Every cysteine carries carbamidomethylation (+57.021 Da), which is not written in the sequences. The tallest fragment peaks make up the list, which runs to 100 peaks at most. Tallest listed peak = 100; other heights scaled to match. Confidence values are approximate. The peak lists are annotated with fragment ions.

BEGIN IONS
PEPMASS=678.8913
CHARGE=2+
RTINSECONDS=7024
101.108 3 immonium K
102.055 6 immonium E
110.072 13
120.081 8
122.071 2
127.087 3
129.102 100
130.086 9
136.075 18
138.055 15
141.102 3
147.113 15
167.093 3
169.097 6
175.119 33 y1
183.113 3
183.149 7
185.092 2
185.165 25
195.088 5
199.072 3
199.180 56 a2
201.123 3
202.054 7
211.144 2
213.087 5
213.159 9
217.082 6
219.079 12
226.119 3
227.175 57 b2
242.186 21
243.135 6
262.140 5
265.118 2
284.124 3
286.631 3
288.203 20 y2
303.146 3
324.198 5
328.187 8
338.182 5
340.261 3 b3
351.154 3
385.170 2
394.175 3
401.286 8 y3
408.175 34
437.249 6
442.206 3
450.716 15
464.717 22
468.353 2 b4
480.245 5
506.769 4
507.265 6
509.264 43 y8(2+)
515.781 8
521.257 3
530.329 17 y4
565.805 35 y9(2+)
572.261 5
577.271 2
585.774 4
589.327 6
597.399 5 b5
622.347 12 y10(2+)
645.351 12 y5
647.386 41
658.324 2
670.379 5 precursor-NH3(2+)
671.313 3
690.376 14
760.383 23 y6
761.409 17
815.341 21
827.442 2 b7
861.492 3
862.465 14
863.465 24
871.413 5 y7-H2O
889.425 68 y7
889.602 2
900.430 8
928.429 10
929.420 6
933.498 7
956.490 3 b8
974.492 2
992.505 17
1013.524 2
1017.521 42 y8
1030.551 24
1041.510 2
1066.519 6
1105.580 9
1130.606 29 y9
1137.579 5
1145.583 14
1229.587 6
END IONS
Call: LLLKEDDELIR [99%]
Chemical formula: C60H105N15O20
Monoisotopic mass: 1355.7660 Da
Cleavages seen: 10 of 10
Taxon: Homo sapiens

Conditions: Sample source (organism): Homo sapiens. Experimental condition: strain: LoVo. enzyme=trypsin. MS/MS fragmentation: HCD.